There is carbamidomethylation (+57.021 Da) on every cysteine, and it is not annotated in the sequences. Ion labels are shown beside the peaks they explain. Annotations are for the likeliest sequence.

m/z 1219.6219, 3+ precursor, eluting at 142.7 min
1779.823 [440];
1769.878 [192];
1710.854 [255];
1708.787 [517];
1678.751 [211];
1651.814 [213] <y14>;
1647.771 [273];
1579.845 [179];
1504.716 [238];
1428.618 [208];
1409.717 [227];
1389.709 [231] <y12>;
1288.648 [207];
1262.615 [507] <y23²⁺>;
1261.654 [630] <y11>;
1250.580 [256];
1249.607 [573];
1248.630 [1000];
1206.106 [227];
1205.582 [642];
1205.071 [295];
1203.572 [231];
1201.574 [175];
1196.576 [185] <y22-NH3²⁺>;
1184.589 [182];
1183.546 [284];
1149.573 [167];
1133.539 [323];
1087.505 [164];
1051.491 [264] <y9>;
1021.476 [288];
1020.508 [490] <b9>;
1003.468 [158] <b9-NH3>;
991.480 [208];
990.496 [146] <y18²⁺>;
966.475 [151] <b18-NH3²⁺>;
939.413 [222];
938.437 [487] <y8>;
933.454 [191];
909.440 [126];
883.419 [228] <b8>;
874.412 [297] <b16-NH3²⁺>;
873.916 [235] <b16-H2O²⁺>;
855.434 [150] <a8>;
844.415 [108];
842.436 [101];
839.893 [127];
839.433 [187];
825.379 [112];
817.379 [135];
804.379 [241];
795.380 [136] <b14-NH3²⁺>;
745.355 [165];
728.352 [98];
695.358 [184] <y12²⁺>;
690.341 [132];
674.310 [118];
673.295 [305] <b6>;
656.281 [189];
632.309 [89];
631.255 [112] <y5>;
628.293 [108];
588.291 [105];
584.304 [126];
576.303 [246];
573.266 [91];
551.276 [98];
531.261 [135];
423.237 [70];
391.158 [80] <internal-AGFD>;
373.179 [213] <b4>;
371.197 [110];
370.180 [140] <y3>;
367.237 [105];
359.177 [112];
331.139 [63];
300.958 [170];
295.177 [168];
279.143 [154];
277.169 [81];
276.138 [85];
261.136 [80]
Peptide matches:
- LSGDWNPLHIDPNFASLAGFDKPILHGLCTFGF, medium, 80%
Precursor neutral mass: 3655.844 Da

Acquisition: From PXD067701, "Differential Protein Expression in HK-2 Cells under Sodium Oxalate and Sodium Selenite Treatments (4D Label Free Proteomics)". The material is from Homo sapiens. The sample was digested using trypsin. Setup: Q Exactive, HCD.